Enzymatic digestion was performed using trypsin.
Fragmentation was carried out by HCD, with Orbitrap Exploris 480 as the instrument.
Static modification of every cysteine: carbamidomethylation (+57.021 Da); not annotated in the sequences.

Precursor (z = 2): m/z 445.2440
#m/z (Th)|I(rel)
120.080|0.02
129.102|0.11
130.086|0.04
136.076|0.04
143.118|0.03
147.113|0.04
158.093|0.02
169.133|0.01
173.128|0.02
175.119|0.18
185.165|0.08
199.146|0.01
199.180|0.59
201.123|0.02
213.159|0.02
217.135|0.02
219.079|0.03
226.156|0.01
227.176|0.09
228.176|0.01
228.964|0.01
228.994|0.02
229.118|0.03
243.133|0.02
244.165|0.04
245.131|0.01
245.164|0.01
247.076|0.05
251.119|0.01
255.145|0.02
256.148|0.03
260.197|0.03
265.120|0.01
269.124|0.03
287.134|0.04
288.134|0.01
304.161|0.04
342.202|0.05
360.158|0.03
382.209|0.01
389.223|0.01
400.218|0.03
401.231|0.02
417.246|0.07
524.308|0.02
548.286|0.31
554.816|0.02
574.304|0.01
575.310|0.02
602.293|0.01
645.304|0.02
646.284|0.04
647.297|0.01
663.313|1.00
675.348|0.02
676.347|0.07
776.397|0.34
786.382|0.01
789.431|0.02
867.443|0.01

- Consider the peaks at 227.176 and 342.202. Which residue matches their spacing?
  Peak-to-peak difference 115.026; matches aspartate (D), residue mass 115.027.

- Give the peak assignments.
  663.313: y5 | 199.180: a2 | 776.397: y6 | 548.286: y4 | 175.119: y1 | 227.176: b2 | 417.246: y3 | 247.076: DM internal | 342.202: b3 | 646.284: y5-NH3 | 287.134: y2-NH3 | 304.161: y2 | 360.158: LDM internal | 229.118: LD internal | 219.079: DM-CO internal | 400.218: y3-NH3 | 243.133: LE internal | 158.093: y1-NH3 | 645.304: y5-H2O | 201.123: LD-CO internal | 217.135: ML-CO internal | 245.131: ML internal

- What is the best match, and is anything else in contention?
  LLDMLER, very strong, 99%

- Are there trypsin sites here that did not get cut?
  None were missed.